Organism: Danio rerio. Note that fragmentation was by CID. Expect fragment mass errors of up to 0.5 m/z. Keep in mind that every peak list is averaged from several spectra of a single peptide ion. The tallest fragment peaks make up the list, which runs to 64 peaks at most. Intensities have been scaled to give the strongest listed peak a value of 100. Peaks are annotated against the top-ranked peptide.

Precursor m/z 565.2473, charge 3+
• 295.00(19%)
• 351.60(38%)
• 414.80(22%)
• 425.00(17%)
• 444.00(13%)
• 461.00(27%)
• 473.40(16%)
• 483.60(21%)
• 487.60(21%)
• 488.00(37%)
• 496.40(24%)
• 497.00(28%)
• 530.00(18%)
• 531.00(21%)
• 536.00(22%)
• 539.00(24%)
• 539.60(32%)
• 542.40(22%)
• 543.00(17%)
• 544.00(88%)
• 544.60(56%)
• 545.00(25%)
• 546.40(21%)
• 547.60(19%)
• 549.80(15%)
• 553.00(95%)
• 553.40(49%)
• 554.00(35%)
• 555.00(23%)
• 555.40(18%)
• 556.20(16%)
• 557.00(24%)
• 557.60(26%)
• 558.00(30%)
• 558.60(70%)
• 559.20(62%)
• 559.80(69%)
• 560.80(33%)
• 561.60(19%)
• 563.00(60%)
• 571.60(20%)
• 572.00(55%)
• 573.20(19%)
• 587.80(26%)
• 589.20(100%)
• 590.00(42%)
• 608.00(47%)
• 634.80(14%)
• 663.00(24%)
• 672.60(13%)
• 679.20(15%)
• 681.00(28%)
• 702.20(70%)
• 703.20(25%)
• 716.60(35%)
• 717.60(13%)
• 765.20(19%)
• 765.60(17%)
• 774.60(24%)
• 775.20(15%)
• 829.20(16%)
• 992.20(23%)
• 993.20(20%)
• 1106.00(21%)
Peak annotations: 461.00 -> y4, 589.20 -> y5 +Q, 295.00 -> y5++, 702.20 -> y6 +L, 351.60 -> y6++, 425.00 -> b3 +TWH, 829.20 -> b6 +EC[+57.0215]D, 992.20 -> b7 +Y, 497.00 -> b7++, 553.00 -> b8++ +L, 681.00 -> b10++ +QQ, 716.60 -> b11++ +A, 774.60 -> b12++ +D, 444.00 -> y4-NH3, 536.00 -> b4-H2O, 487.60 -> b7-H2O++, 765.20 -> b12-H2O++, 559.20 -> precursor-H2O+++, 703.20 -> y6 M+1
Proposed peptide: TWHEC[+57.0215]DYLQQADK - 0.99
Theoretical neutral mass: 1692.7202 Da
Cleavages seen: 8 of 12
Order not fixed by the main ion series: T1-H3, E4-D6